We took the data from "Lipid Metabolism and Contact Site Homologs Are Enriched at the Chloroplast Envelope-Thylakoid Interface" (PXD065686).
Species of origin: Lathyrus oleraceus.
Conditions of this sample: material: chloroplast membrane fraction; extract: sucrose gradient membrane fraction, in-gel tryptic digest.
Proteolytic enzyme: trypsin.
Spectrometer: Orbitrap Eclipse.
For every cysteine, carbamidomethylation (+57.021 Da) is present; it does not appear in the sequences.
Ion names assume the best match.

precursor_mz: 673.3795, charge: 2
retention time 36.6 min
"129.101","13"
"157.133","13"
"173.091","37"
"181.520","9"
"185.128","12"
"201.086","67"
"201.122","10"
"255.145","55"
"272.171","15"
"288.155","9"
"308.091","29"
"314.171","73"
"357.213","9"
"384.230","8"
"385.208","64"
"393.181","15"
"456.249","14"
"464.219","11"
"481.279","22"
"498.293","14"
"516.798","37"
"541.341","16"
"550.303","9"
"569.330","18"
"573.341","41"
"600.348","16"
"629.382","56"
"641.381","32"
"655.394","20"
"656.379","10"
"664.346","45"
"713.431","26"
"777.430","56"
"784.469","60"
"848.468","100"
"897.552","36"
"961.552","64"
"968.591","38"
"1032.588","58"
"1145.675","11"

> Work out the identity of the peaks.
550.30: y4, 664.35: y5, 777.43: y6, 848.47: y7, 961.55: y8, 481.28: y8^2+, 1032.59: y9, 516.80: y9^2+, 1145.68: y10, 573.34: y10^2+, 201.09: b2, 314.17: b3, 385.21: b4, 498.29: b5, 569.33: b6, 129.10: y1-18, 600.35: y5-64, 713.43: y6-64, 784.47: y7-64, 897.55: y8-64, 968.59: y9-64, 541.34: y10-64^2+, 173.09: a2, 357.21: a4, 641.38: precursor-64^2+, 157.13: internal-IA-28, 185.13: internal-IA

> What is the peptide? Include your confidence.
AEIALALNQM[Oxidation]KK [high, 99%]

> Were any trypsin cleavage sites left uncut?
Cleavage was missed after K11, for a total of 1.

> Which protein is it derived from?
ATP synthase subunit b', chloroplastic (KIW84_020201, A0A9D5B718, Pisum sativum), residues 199 to 210.

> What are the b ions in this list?
b2, b3, b4, b5 and b6.

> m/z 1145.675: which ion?
m/z 1145.675 corresponds to y10, i.e. the last 10 residues (IALALNQMKK), charge 1+.